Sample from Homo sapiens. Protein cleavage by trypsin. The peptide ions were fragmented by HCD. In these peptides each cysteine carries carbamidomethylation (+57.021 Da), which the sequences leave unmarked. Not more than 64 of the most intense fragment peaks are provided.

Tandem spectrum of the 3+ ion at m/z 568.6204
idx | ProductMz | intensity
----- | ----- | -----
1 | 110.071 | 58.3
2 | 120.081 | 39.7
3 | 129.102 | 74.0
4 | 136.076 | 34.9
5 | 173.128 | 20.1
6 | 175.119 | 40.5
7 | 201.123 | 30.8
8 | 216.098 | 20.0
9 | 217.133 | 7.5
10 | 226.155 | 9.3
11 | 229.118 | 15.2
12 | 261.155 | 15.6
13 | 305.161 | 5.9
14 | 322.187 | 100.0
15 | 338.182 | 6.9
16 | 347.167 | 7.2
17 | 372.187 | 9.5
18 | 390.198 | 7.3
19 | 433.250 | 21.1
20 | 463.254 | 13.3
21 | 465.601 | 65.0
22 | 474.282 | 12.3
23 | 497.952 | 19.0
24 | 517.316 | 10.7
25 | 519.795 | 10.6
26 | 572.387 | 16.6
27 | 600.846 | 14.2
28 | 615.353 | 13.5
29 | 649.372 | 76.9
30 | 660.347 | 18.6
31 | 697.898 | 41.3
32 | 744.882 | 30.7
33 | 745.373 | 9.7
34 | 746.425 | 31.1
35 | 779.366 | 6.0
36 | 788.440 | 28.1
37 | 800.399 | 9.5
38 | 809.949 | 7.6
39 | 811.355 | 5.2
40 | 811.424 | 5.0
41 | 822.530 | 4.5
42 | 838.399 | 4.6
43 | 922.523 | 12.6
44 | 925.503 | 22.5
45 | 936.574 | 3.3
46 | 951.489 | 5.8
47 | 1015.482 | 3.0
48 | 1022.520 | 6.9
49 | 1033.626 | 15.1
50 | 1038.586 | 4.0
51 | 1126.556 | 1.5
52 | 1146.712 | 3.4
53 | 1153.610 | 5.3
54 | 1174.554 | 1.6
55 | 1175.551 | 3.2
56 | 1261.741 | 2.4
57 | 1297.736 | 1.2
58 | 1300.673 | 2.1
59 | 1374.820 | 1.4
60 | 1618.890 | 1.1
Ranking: {"SQSTFDIHKADWIR": "high, 99%"}
Theoretical neutral mass: 1702.8427 Da; Precursor mass error: -2.0 ppm; Bonds covered: 9 of 13; Order taken from the database: S1-Q2, S3-T4, A10-D11, W12-I13
Fragment assignments: 175.12: y1 +R, 474.28: y3 +WI, 660.35: y5 +AD, 788.44: y6 +K, 925.50: y7 +H, 463.25: y7^2+, 1038.59: y8 +I, 519.80: y8^2+, 1153.61: y9 +D, 1300.67: y10 +F, 744.88: y12^2+ +ST, 216.10: b2 +SQ, 800.40: y13-NH3^2+, 110.07: imm H, 120.08: imm F